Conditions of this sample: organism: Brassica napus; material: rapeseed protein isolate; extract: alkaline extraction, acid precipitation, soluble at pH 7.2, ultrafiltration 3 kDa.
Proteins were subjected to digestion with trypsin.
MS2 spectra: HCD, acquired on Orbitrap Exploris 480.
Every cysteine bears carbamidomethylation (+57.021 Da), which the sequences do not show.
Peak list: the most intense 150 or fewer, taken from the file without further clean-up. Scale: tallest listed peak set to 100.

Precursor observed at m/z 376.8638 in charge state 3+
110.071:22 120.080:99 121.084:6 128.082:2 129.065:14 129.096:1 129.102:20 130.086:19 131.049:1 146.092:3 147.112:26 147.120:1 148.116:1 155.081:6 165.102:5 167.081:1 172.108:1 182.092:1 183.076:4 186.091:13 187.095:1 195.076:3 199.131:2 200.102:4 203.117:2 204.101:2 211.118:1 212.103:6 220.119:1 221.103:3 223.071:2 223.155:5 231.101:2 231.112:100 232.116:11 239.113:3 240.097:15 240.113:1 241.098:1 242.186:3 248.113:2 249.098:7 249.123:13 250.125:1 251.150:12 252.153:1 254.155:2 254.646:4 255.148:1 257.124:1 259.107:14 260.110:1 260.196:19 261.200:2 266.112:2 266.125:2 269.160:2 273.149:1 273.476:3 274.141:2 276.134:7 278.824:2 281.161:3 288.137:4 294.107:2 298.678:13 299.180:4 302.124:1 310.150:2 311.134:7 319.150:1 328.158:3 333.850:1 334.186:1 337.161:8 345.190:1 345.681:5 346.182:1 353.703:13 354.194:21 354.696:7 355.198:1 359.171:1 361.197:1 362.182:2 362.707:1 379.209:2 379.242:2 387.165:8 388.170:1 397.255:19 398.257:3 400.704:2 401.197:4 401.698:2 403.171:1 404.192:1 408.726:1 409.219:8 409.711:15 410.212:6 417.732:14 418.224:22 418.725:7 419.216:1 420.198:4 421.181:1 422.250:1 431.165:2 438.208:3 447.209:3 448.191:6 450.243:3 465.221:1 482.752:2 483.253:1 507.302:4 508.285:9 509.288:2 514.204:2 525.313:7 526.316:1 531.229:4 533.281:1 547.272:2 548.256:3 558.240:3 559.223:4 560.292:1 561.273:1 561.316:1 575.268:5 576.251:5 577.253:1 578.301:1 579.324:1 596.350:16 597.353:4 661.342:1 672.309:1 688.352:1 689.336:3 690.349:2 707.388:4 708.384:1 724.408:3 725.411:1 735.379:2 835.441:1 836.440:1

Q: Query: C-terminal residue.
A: Residue: lysine (K).

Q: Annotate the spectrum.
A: y1 147.112 | y2 260.196 | y3 397.255 | y3++ 199.131 | y4 525.313 | y5 596.350 | y5++ 298.678 | y6 724.408 | y6++ 362.707 | y8+++ 333.850 | y1-H2O 129.102 | y1-NH3 130.086 | y2-H2O 242.186 | y3-H2O 379.242 | y4-H2O 507.302 | y4-NH3 508.285 | y4-NH3++ 254.646 | y5-NH3 579.324 | y6-NH3 707.388 | y6-NH3++ 354.194 | y7-NH3 835.441 | y7-NH3++ 418.224 | b2-H2O 259.107 | b3-H2O 387.165 | a2 249.123 | int. QA-CO 172.108 | int. QA 200.102 | int. HL-CO 223.155 | int. HL 251.150 | int. QQ 257.124 | int. QH 266.125 | int. FQ 276.134 | int. QQA 328.158 | int. AQH 337.161 | int. QHL 379.209 | int. FQQ 404.192 | int. AQHL 450.243 | int. QAQH 465.221 | imm(H) 110.071 | imm(F) 120.080 | imm(F) M+1 121.084 | y1 M+1 148.116 | a2 M+1 250.125 | int. HL M+1 252.153 | y4-NH3++ M+1 255.148 | b2-H2O M+1 260.110 | y2 M+1 261.200 | y5++ M+1 299.180 | y8+++ M+1 334.186 | y6-NH3++ M+1 354.696 | y6-NH3++ M+2 355.198 | b3-H2O M+1 388.170 | y3 M+1 398.257 | y7-NH3++ M+1 418.725 | y4-NH3 M+1 509.288 | y4 M+1 526.316 | y5 M+1 597.353 | y6 M+1 725.411 | y7-NH3 M+1 836.440

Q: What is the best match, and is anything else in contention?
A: EFQQAQHLK
How sure: 99%